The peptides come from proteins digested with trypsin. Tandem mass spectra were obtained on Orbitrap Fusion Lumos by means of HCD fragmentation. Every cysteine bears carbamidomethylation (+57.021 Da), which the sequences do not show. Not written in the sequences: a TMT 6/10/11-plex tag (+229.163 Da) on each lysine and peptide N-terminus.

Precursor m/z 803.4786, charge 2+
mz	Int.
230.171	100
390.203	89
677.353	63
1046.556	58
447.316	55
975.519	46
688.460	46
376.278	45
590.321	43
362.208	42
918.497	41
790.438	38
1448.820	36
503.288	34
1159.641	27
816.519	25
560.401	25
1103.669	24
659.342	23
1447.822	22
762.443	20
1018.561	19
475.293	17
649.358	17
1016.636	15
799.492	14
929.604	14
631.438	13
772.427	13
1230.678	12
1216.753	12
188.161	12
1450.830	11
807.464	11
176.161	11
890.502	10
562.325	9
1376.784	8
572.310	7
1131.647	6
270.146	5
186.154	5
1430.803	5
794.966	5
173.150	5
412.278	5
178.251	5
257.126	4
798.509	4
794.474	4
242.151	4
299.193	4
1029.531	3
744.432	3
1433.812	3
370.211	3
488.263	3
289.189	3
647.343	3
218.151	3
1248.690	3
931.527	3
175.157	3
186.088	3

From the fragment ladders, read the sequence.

Precursor neutral mass is 1604.943 Da (m/z 803.4786, charge state 2+).

y series, C-terminal end first, starting from the mass of water plus a proton (19.018):
y1 376.278: +357.260 = K(+229.16)
y2 447.316: +71.038 = A
y3 560.401: +113.085 = L/I
y4 631.438: +71.037 = A
y5 688.460: +57.022 = G
y6 816.519: +128.059 = Q
y7 929.604: +113.085 = L/I
y8 1016.636: +87.032 = S
y9 1103.669: +87.033 = S
y10 1216.753: +113.084 = L/I
Gap from the last y ion to MH+: 389.20 = C(+57.02) with the terminal +229.16

b ladder from the N-terminus, baseline proton = 1.007:
b1 390.203: +389.196 = C(+57.02) with the terminal +229.16
b2 503.288: +113.085 = L/I
b3 590.321: +87.033 = S
b4 677.353: +87.032 = S
b5 790.438: +113.085 = L/I
b6 918.497: +128.059 = Q
b7 975.519: +57.022 = G
b8 1046.556: +71.037 = A
b9 1159.641: +113.085 = L/I
b10 1230.678: +71.037 = A
Subtract the last b ion from the whole peptide (MH+, less water): 357.26 = K(+229.16)

The match is the peptide CLSSLQGAIAK. Its calculated mass is 1604.933 Da. Telling L from I takes more than these masses.

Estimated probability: 99%
Identified fragments:
* 230.171 = cleaved tag
* 390.203 = b1
* 677.353 = b4
* 1046.556 = b8
* 447.316 = y2
* 975.519 = b7
* 688.460 = y5
* 376.278 = y1
* 590.321 = b3
* 362.208 = a1
* 918.497 = b6
* 790.438 = b5
* 503.288 = b2
* 1159.641 = b9
* 816.519 = y6
* 560.401 = y3
* 1103.669 = y9
* 659.342 = b4-H2O
* 762.443 = a5
* 1018.561 = a8
* 475.293 = a2
* 649.358 = a4
* 1016.636 = y8
* 799.492 = y6-NH3
* 929.604 = y7
* 631.438 = y4
* 772.427 = b5-H2O
* 1230.678 = b10
* 1216.753 = y10
* 890.502 = a6
* 562.325 = a3
* 572.310 = b3-H2O
* 1131.647 = a9
* 794.966 = prec-NH3^2
* 257.126 = int(QGA)
* 794.474 = prec-H2O^2
* 242.151 = int(LQ)
* 1029.531 = b8-NH3
* 370.211 = int(LQGA)
* 186.088 = int(QG)